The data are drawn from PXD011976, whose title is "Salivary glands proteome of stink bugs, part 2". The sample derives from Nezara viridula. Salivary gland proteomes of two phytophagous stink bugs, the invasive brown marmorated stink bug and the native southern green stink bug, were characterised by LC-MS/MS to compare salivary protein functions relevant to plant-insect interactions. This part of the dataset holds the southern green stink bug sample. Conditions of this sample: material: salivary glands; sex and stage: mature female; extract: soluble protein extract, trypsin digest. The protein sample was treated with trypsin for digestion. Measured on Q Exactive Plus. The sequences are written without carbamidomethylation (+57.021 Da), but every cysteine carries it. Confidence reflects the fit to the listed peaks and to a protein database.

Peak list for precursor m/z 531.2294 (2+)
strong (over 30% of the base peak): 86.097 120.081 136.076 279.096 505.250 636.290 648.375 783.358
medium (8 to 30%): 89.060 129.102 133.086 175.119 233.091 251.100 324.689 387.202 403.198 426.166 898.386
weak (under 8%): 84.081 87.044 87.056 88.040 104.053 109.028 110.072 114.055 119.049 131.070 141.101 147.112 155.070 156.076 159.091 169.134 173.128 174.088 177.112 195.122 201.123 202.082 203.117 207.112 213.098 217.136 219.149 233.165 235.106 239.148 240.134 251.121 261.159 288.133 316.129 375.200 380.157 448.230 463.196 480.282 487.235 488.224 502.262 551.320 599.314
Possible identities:
  YDFMGSWR | confident
PTMs: none
Formula: C49H64N12O13S
Calculated monoisotopic mass: 1060.4437 Da
Precursor error: +0.6 ppm
Share of listed intensity explained: 58%
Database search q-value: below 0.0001
Source protein: Neurexin-4 (NEZAVI_LOCUS11836, A0A9P0HK71)
Residues: 996-1003
Measured neutral mass: 1060.444 Da
Assignments: 136.076 [Y immonium] | 120.081 [F immonium] | 505.250 [y4] | 783.358 [y6] | 636.290 [y5] | 279.096 [b2] | 898.386 [y7] | 251.100 [a2] | 175.119 [y1] | 426.166 [b3] | 448.230 [y3] | 104.053 [M immonium] | 159.091 [W immonium] | 88.040 [D immonium] | 488.224 [y4-NH3] | 487.235 [y4-H2O]